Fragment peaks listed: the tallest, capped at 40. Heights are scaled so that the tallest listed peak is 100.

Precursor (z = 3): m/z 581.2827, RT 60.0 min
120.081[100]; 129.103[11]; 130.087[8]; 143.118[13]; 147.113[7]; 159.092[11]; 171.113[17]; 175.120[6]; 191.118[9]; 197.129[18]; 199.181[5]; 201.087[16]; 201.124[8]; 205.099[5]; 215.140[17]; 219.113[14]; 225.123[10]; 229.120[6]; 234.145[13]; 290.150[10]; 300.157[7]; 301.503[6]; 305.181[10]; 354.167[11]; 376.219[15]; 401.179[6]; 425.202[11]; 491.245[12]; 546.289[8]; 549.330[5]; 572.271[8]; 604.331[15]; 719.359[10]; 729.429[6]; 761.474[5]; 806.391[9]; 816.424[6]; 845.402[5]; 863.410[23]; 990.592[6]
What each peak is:
120.081,imm. F
129.103,y1-H2O
130.087,y1-NH3
147.113,y1
191.118,int AF-CO
201.087,int EA
201.124,int DL-CO
205.099,int FG
215.140,a2
219.113,int AF
225.123,b2-H2O
229.120,int DL
234.145,y2
290.150,int AFA
300.157,int LDA
305.181,y3
354.167,b3-H2O
376.219,y4
425.202,b4-H2O
491.245,y5
572.271,b5-H2O
604.331,y6
719.359,y7
806.391,y8
845.402,y9-H2O
863.410,y9
Peptide: ELEAFAAFGSDLDAASK
Estimated confidence: 99%
Calculated monoisotopic mass: 1740.8206 Da
Precursor error: +3.2 ppm
Share of listed intensity explained: 76%
Bond coverage: 9 of 16
Protein match: ATP synthase subunit alpha (atpA, A0ABY6IC07)
Precursor neutral mass: 1740.826 Da

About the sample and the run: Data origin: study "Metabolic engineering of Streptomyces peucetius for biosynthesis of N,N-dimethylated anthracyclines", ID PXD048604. The sample comes from Streptomyces peucetius subsp. caesius. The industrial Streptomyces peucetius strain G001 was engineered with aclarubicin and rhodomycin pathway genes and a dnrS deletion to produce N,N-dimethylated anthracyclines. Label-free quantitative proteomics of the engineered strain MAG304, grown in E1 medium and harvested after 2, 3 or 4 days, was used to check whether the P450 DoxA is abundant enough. The peptides come from proteins digested with trypsin. Run on Q Exactive HF, fragmented with HCD.